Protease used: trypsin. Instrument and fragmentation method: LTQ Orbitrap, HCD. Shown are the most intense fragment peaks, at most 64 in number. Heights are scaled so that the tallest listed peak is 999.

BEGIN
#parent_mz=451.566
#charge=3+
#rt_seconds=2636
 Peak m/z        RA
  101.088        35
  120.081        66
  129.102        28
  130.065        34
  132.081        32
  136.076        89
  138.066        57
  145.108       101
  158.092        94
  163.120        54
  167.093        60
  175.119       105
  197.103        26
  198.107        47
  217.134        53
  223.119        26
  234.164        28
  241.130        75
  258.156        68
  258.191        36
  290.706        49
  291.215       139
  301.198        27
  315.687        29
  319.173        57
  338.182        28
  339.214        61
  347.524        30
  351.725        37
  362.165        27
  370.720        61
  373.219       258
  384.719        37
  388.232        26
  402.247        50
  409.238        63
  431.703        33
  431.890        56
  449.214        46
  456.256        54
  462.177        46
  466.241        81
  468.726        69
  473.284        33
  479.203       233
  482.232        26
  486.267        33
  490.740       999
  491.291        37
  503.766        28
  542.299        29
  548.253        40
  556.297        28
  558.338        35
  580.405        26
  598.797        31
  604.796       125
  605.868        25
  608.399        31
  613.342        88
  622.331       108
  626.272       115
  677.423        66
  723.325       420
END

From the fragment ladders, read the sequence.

The precursor ion (m/z 451.566, charge 3+) has a neutral mass of 1351.676 Da.

y ions in order from the C-terminus, measured from water plus a proton (19.018):
y1 175.119: +156.101 = R
y3 319.173: +144.054 = maybe G + S; order not shown
y4 479.203: +160.030 = C(+57.02)
y5 626.272: +147.069 = F
y6 723.325: +97.053 = P
Beyond the last y ion, up to the whole peptide (MH+): 629.36 = a gap that this step does not resolve

With a proton (1.007) as the starting point, the b ladder from the N-terminus reads:
b1 258.191: +257.184 = L/I with the terminal +144.10
b2 373.219: +115.028 = D

Across the two ladders, b 373.219 to the complement of y 723.325: 257.15 = maybe R + T; order not shown

Putting the steps together: [+144.1021]-LD{257.15}PFC[+57.0215]{144.054}R. This is not a full sequence. L is written for L/I.

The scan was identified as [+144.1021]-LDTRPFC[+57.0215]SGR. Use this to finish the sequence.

257.15 Da is TR, whose residues add up to 257.149.
144.054 Da is SG, whose residues add up to 144.053.
The peptide's calculated mass is 1351.679 Da.

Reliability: very high, 99%
Peak labels: 490.74 [y8^2+] | 723.33 [y6] | 373.22 [b2] | 479.20 [y4] | 626.27 [y5] | 175.12 [y1] | 145.11 [whole tag] | 158.09 [y1-NH3] | 613.34 [b4-NH3] | 258.16 [internal TR] | 120.08 [F immonium] | 319.17 [y3] | 456.26 [b3-H2O] | 462.18 [y4-NH3] | 548.25 [y9^2+] | 258.19 [b1] | 431.70 [y7-NH3^2+] | 315.69 [b4^2+] | 362.17 [y6^2+]